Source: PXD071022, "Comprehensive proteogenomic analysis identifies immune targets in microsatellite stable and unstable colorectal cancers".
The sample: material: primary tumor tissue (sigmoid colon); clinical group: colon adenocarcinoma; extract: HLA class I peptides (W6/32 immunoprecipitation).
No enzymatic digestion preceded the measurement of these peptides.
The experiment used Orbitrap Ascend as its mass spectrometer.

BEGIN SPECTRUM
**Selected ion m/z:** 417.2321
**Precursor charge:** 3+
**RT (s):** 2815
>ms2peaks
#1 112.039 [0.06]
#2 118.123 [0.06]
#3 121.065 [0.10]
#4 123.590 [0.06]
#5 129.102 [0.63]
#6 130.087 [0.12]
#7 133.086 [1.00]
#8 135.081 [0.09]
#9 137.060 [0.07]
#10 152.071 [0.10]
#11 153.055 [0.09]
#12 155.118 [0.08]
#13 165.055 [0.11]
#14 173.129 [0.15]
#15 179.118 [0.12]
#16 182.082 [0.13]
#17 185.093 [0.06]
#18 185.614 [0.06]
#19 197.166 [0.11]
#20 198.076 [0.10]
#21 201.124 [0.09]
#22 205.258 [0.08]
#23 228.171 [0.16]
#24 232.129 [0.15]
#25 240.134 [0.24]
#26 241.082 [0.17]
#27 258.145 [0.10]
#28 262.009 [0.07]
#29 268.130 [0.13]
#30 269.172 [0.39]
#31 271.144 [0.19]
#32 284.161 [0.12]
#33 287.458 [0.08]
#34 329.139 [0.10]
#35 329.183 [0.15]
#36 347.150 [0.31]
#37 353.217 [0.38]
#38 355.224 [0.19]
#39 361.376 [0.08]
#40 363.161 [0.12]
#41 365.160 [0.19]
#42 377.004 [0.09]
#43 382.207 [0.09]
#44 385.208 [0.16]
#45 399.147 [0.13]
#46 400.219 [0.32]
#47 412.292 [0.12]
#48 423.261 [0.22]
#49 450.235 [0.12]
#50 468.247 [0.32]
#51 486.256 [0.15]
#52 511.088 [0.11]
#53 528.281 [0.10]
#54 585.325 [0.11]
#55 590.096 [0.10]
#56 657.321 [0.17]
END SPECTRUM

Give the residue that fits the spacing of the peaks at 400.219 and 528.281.
Gap of 128.062 observed, consistent with residue mass 128.059 for glutamine (Q).

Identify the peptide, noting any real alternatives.
KEAAQEAVKLY
Reliability: confident, 99%

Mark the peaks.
{"y1+ +Y": 182.082, "y3+ +KL": 423.261, "b2+ +KE": 258.145, "b3+ +A": 329.183, "b4+ +A": 400.219, "b5+ +Q": 528.281, "b6+ +E": 657.321, "b2-H2O+": 240.134, "b2-NH3++": 121.065, "b4-H2O+": 382.207}